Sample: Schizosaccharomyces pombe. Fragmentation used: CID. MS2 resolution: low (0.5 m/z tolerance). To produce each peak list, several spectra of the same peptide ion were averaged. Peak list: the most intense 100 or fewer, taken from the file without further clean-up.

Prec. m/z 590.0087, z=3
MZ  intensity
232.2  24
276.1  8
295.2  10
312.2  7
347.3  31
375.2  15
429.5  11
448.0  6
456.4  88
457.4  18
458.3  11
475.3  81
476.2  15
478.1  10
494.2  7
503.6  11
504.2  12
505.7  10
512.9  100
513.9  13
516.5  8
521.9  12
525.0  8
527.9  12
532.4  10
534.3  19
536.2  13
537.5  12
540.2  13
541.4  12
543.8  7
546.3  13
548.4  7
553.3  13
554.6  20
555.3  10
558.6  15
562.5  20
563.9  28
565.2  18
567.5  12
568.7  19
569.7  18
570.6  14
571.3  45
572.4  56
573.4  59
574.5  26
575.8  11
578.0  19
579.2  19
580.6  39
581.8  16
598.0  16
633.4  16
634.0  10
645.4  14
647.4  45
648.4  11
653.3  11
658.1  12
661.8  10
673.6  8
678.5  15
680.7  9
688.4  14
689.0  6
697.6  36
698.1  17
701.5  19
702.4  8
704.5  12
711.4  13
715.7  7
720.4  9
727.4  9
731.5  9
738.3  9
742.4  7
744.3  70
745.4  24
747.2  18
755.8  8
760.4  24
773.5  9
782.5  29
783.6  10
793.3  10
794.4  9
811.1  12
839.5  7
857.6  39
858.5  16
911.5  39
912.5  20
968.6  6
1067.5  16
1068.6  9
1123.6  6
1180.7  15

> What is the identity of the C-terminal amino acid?
R = arginine.

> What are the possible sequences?
GFAVQAAVLPLLLQDGR, 0.99

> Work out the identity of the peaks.
y9++ (512.9), y8++ (456.4), y4+ (475.3), b8+ (744.3), b13++ (647.4), b9+ (857.6), y8+ (911.5), y13++ (697.6), y3+ (347.3), y15++ (782.5), b8+ 13C (745.4), y2+ (232.2), y8+ 13C (912.5), y10++ (562.5), b11++ (534.3), y6+ (701.5), y14++ (747.2), y12++ (633.4), y11++ (598.0), b9+ 13C (858.5), b4+ (375.2), y4+ 13C (476.2), b12+ (1180.7), b7+ (645.4), b14++ (711.4), b9++ (429.5), b10++ (478.1), y6+ 13C (702.4), b3+ (276.1), b9-H2O+ (839.5), y10+ (1123.6)

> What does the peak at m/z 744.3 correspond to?
m/z 744.3: b8+, the first 8 residues (GFAVQAAV), charge 1+.

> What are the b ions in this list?
b3, b4, b7, b8, b9, b10, b11, b12, b13 and b14.

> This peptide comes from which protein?
ATP-dependent RNA helicase dbp6 (dbp6, Q76PD3), residues 149 to 165.